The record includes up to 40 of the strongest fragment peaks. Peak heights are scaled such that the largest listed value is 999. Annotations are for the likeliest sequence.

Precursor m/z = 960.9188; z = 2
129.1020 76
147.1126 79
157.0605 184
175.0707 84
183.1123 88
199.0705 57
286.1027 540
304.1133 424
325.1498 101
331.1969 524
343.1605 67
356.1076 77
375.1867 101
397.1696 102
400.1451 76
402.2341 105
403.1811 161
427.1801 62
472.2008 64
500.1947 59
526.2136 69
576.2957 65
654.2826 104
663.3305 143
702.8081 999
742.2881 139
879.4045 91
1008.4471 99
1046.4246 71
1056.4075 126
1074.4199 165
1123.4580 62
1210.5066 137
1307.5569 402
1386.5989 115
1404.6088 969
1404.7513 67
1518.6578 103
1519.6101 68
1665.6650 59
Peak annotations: 129.1020 y1-H2O, 147.1126 y1, 157.0605 b2-H2O, 175.0707 b2, 286.1027 b3-H2O, 304.1133 b3, 325.1498 int(EVN-H2O), 331.1969 y3, 343.1605 int(EVN), 375.1867 a4, 397.1696 int(PPSD), 402.2341 y4, 403.1811 b4, 500.1947 b5-NH3, 526.2136 int(PPSDE), 576.2957 y6, 654.2826 y13(2+), 663.3305 y7, 702.8081 y14(2+), 879.4045 y9, 1008.4471 y10, 1210.5066 y12, 1307.5569 y13, 1386.5989 y14-H2O, 1404.6088 y14, 1518.6578 y15, 1519.6101 b15
Leading candidate: SSEVNPPSDETDSSSAPSK
Conf.: 99%
PTMs: none
Bonds covered: 13 of 18
Protein match: Eukaryotic translation initiation factor 4 gamma 2 (EIF4G2, P78344)
Location: 781-799
Precursor neutral mass: 1919.823 Da
Order taken from the database: S8-D9, T11-D12, P17-S18

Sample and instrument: Sample organism: Homo sapiens. The sample: clinical group: histologically normal; time: adult; material: B cells; extract: basic reversed-phase peptide fractionation; method: basic reversed-phase fractionation, LTQ Orbitrap Elite; fraction: 08. Precursor fragmentation: HCD.